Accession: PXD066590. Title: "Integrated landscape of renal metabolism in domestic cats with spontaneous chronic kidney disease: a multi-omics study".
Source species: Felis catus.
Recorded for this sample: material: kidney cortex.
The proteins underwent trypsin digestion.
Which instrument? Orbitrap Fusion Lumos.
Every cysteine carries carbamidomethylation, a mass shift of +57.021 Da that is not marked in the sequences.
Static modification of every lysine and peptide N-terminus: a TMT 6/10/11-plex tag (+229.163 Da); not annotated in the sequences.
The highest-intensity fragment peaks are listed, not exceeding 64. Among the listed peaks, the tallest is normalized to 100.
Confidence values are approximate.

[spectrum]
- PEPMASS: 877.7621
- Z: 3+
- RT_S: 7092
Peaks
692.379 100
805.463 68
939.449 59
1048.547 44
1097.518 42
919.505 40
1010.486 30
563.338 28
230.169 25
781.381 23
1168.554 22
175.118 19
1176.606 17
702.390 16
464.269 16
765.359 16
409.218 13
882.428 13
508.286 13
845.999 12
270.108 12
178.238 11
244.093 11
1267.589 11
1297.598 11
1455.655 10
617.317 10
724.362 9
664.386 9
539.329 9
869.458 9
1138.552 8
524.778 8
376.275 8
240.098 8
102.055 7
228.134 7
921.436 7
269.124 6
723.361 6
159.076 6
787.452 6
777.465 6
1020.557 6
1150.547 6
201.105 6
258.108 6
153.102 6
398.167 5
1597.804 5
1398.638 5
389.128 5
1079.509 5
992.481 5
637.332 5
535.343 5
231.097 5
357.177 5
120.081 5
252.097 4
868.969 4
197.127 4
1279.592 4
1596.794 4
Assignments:
- immonium E, 102.055
- immonium F, 120.081
- int GT, 159.076
- y1, 175.118
- int IN, 228.134
- whole tag, 230.169
- int TE, 231.097
- int EQ-H2O, 240.098
- int NE, 244.093
- int EQ, 258.108
- int EIN, 357.177
- y3, 409.218
- b2, 464.269
- y4, 508.286
- a3, 535.343
- b3, 563.338
- y5, 637.332
- a4, 664.386
- b4, 692.379
- y6, 724.362
- a5, 777.465
- y7, 781.381
- b5-H2O, 787.452
- b5, 805.463
- y8, 882.428
- b6, 919.505
- y9-H2O, 921.436
- y9, 939.449
- y10-H2O, 992.481
- y10, 1010.486
- a7, 1020.557
- b7, 1048.547
- y11-H2O, 1079.509
- y11, 1097.518
- y12-H2O, 1150.547
- y12, 1168.554
- b8, 1176.606
- y13-H2O, 1279.592
- y13, 1297.598
- y14, 1398.638
- y15, 1455.655
What it could be:
1. SFVEINEQGTEASAGTGSEVSFR (almost certain)
Modifications: only the fixed ones; Chemical formula: C109[13C]4H176N29[15N]O42; Calculated mass: 2630.2663 Da; Bond coverage: 20 of 22; Measured neutral mass: 2630.264 Da